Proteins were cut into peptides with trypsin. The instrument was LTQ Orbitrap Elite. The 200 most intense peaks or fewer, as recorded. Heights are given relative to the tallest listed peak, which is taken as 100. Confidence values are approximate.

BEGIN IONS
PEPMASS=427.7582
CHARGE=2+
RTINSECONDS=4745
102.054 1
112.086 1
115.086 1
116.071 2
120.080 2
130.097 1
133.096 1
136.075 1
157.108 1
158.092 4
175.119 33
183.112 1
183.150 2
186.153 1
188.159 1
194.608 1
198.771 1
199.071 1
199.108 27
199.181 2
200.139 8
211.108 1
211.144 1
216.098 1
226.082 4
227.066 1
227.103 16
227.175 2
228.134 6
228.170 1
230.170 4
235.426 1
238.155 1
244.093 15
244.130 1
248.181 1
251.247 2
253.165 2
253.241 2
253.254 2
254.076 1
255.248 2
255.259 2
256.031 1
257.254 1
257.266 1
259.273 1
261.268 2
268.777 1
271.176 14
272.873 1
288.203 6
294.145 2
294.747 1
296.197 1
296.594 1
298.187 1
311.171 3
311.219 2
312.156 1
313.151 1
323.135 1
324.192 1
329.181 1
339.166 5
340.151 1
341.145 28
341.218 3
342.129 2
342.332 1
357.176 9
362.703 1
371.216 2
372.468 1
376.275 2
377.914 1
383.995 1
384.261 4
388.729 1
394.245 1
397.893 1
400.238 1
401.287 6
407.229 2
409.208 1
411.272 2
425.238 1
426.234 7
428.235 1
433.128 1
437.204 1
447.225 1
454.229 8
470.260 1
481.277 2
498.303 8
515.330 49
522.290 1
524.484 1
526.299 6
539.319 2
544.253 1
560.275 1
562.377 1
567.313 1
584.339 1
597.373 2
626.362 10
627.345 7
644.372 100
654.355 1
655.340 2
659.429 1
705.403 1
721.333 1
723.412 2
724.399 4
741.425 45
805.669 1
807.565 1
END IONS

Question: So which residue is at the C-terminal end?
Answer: Arginine, i.e. R.

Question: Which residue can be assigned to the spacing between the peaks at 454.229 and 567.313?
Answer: The gap is 113.084, which matches leucine or isoleucine (L/I), residue mass 113.084.

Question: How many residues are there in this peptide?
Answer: It has 7 residues.

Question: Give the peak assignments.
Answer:
175.119,y(1) +R
288.203,y(2) +L
401.287,y(3) +L
515.330,y(4) +N
644.372,y(5) +E
741.425,y(6) +P
371.216,y(6)^2
211.144,b(2) +IP
454.229,b(4) +EN
567.313,b(5) +L
157.108,y(1)-18
158.092,y(1)-17
271.176,y(2)-17
384.261,y(3)-17
498.303,y(4)-17
626.362,y(5)-18
627.345,y(5)-17
723.412,y(6)-18
724.399,y(6)-17
362.703,y(6)-17^2
437.204,b(4)-17
183.150,a(2)
426.234,a(4)
539.319,a(5)
199.108,PE-28 internal
199.181,LL-28 internal
200.139,NL-28 internal
216.098,EN-28 internal
226.082,EN-18 internal
227.103,PE internal
227.175,LL internal
228.134,NL internal
244.093,EN internal
323.135,PEN-18 internal
339.166,ENL-18 internal
341.145,PEN internal
341.218,NLL internal
357.176,ENL internal
470.260,ENLL internal
102.054,Imm-E
112.086,Imm-R-17

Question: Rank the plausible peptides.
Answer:
1) IPENLLR (prob. 0.99)

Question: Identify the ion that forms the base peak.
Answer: Identity of m/z 644.372: y(5) - the last 5 residues (ENLLR), charge 1+.

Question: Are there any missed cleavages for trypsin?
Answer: Zero.

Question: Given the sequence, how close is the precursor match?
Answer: The calculated m/z is 427.7584, so the error is -0.4 ppm.

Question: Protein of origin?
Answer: Vitellogenin (MGAL_10B083961, A0A8B6F3S5), residues 1978 to 1984.